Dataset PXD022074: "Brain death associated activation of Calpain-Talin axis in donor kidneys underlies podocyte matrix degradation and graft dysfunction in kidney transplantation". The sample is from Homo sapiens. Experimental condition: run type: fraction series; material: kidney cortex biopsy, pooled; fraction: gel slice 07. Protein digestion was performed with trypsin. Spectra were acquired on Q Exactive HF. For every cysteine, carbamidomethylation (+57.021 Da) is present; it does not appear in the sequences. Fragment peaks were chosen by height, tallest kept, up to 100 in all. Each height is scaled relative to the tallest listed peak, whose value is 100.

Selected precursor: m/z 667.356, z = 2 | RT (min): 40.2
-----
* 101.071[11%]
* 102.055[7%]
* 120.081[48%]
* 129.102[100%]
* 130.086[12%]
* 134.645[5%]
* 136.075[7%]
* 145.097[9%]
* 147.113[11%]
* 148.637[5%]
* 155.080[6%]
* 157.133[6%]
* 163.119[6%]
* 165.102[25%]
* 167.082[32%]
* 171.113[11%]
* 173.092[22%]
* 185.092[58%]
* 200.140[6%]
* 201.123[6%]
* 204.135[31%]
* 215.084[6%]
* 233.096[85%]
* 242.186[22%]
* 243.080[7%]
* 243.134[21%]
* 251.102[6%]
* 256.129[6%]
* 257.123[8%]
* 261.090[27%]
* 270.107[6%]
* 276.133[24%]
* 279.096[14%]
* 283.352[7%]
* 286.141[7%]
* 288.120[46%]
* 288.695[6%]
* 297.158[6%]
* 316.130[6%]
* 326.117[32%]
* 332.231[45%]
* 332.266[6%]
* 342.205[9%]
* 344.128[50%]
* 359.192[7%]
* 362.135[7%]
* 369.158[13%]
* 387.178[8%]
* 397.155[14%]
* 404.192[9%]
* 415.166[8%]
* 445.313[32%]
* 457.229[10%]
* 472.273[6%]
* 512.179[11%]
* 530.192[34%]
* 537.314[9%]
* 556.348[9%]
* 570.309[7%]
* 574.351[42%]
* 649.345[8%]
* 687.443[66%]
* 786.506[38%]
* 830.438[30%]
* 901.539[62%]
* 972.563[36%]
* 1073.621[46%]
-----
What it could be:
* EMTADVIELKGK: 99%
Calculated monoisotopic mass: 1332.6959 Da | Bonds covered: 10 of 11 | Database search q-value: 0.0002 | Source protein: Isoleucine--tRNA ligase, mitochondrial (IARS2, Q9NSE4) | Precursor neutral mass: 1332.697 Da | Stretches of unproven order: E1-M2
Fragment annotation: y1 = 147.113, y2 = 204.135, y3 = 332.231, y4 = 445.313, y5 = 574.351, y6 = 687.443, y7 = 786.506, y8 = 901.539, y9 = 972.563, y10 = 1073.621, y10++ = 537.314, b2 = 261.090, b3 = 362.135, y1-H2O = 129.102, y1-NH3 = 130.086, y5-H2O = 556.348, b2-H2O = 243.080, b3-H2O = 344.128, b4-H2O = 415.166, b5-H2O = 530.192, a1 = 102.055, a2 = 233.096, int(TA-CO) = 145.097, int(TA-H2O) = 155.080, int(TA) = 173.092, int(LK) = 242.186, int(IE) = 243.134, int(TAD-H2O) = 270.107, int(ADV) = 286.141, int(TAD) = 288.120, int(VIE) = 342.205, int(DVIE) = 457.229